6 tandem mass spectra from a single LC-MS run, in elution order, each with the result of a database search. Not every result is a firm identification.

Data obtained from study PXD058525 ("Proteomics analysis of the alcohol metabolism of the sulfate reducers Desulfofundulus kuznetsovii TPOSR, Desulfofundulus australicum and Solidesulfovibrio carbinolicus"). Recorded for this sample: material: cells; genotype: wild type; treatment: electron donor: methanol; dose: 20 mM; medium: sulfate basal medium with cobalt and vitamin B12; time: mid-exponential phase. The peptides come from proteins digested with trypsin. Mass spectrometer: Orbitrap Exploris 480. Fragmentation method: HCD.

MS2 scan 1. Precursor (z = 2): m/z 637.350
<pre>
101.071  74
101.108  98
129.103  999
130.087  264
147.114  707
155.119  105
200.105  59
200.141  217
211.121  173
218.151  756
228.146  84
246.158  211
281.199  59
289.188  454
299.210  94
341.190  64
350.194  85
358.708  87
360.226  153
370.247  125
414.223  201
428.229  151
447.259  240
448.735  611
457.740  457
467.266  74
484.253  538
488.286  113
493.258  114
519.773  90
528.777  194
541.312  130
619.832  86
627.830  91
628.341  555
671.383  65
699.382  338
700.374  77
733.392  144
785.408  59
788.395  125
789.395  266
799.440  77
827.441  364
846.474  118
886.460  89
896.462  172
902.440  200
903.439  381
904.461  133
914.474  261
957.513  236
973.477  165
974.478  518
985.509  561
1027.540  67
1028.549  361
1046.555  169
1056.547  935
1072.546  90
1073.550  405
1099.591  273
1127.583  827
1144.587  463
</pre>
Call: ARAEISAQSAAAK
Confidence: 99%
Chemical formula: C52H92N18O19; Theoretical neutral mass: 1272.6786 Da
Interpreted peaks: 101.07 = imm Q, 101.11 = imm K, 129.10 = y1-H2O, 130.09 = y1-NH3, 147.11 = y1, 200.11 = int(AQ), 200.14 = y2-H2O, 211.12 = b2-NH3, 218.15 = y2, 228.15 = b2, 289.19 = y3, 341.19 = b7-H2O++, 350.19 = b7++, 360.23 = y4, 414.22 = b8++, 428.23 = b4, 447.26 = y5, 448.74 = b9-H2O++, 457.74 = b9++, 484.25 = b10-H2O++, 493.26 = b10++, 519.77 = b11-H2O++, 528.78 = b11++, 541.31 = b5, 628.34 = b6, 671.38 = a7, 699.38 = b7, 733.39 = y8, 799.44 = a8, 827.44 = b8, 846.47 = y9, 896.46 = b9-H2O, 914.47 = b9, 957.51 = y10-H2O, 985.51 = b10, 1028.55 = y11-H2O, 1046.56 = y11, 1056.55 = b11, 1099.59 = a12, 1127.58 = b12

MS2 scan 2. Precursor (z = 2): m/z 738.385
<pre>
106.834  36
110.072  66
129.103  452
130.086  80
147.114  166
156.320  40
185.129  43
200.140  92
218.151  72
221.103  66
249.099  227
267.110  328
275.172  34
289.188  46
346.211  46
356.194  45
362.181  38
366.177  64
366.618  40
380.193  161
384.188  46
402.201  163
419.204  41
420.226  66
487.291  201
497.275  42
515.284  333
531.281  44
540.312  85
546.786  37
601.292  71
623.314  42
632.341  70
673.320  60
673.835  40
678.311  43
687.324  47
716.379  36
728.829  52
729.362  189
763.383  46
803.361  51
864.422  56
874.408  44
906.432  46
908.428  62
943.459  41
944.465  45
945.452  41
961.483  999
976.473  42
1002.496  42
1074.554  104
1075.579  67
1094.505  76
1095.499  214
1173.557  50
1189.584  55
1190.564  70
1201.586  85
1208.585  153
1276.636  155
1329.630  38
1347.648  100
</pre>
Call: KAADIP(+15.99)TMTANAQK
Confidence: 80%
Could also be: KAADIPTM(+15.99)TANAQK [15%]
These differ only in where the modification sits.
Interpreted peaks for the first candidate: 129.10 = y1-H2O, 130.09 = y1-NH3, 147.11 = y1, 200.14 = b2, 275.17 = y2, 346.21 = y3, 531.28 = y5, 601.29 = b12++, 632.34 = y6, 729.36 = precursor-H2O++, 763.38 = y7, 864.42 = y8, 945.45 = b9, 1201.59 = b12, 1276.64 = y12, 1329.63 = b13, 1347.65 = y13

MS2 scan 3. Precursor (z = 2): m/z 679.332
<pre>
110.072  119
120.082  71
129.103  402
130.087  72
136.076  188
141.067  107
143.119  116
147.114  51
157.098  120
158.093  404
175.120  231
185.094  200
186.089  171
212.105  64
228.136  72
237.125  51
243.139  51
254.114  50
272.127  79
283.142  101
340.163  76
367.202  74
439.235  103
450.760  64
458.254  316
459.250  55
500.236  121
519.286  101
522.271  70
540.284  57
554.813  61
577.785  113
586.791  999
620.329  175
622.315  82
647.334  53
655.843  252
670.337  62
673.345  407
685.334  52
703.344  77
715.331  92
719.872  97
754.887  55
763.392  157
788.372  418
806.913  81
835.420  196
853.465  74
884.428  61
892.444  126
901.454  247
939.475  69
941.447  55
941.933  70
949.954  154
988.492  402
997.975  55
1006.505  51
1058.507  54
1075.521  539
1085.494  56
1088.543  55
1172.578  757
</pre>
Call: NAPSSLN(+0.98)SQPWR
Confidence: 99%
Chemical formula: C58H88N18O20; Theoretical neutral mass: 1356.6422 Da
Interpreted peaks: 157.10 = int(PS-CO), 158.09 = a2, 175.12 = y1, 185.09 = int(PS), 186.09 = b2, 254.11 = int(PSS-H2O), 272.13 = int(PSS), 283.14 = b3, 458.25 = y3, 500.24 = int(PSSLN(+0.98)), 577.79 = y10-H2O++, 586.79 = y10++, 622.32 = y11++, 673.35 = y5, 788.37 = y6, 884.43 = y7-NH3, 901.45 = y7, 988.49 = y8, 1058.51 = y9-NH3, 1075.52 = y9, 1172.58 = y10

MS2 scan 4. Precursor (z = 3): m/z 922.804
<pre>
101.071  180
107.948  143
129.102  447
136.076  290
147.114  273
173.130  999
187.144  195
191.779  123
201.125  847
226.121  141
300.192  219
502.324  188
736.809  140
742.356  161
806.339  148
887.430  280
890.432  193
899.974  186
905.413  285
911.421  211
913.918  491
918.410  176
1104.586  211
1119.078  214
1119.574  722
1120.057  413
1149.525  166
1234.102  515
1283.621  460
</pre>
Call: SLVDNPDQVHVSEIEGEQ(+0.98)TSVIELK
Confidence: 80%
Interpreted peaks: 101.07 = imm Q, 129.10 = y1-H2O, 147.11 = y1, 173.13 = a2, 201.13 = b2, 300.19 = b3, 502.32 = y4, 899.97 = y16++, 1104.59 = y10, 1119.57 = y20++, 1234.10 = y22++, 1283.62 = y23++

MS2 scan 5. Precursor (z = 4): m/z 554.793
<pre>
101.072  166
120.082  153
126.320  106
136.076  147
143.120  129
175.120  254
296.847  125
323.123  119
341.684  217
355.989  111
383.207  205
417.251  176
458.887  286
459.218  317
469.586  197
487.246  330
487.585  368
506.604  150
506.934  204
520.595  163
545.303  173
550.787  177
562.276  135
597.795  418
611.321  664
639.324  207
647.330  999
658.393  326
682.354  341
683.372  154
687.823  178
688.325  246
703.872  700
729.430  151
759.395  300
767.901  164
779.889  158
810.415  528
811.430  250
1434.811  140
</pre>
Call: RPEIDAQLVAENIALQLER with a calcium ion in place of two protons (+37.947 Da) (unlocalised)
Confidence: 90%
Interpreted peaks: 101.07 = imm Q, 175.12 = y1, 341.68 = b6++, 383.21 = b3, 417.25 = y3, 545.30 = y4, 562.28 = y9++, 597.80 = y10++, 611.32 = b5, 647.33 = y11++, 658.39 = y5, 682.35 = b6, 687.82 = b12++, 688.33 = b12++ M+1, 703.87 = y12++, 729.43 = y6, 759.40 = y13-NH3++, 767.90 = y13++, 779.89 = b14++, 810.42 = b7

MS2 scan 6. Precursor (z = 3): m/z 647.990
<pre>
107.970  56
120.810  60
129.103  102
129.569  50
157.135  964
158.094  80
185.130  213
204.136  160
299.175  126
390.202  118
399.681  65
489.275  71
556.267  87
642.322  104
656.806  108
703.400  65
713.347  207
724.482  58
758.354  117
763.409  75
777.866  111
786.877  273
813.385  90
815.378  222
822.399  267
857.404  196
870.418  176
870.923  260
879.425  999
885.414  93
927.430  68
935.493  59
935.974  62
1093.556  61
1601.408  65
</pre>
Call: ALNAFIEAIEETLVGEGK, carrying a calcium ion in place of two protons (+37.947 Da) at an undetermined site
Confidence: 90%
Interpreted peaks: 129.10 = y1-H2O, 157.14 = a2, 185.13 = b2, 204.14 = y2, 299.18 = b3, 390.20 = y4, 489.28 = y5, 642.32 = precursor-NH3+++, 656.81 = y12++, 703.40 = y7, 713.35 = y13++, 777.87 = y14-H2O++, 786.88 = y14++, 813.39 = y15-H2O++, 822.40 = y15++, 870.42 = y16-H2O++, 870.92 = y16-NH3++, 879.43 = y16++, 935.97 = y17++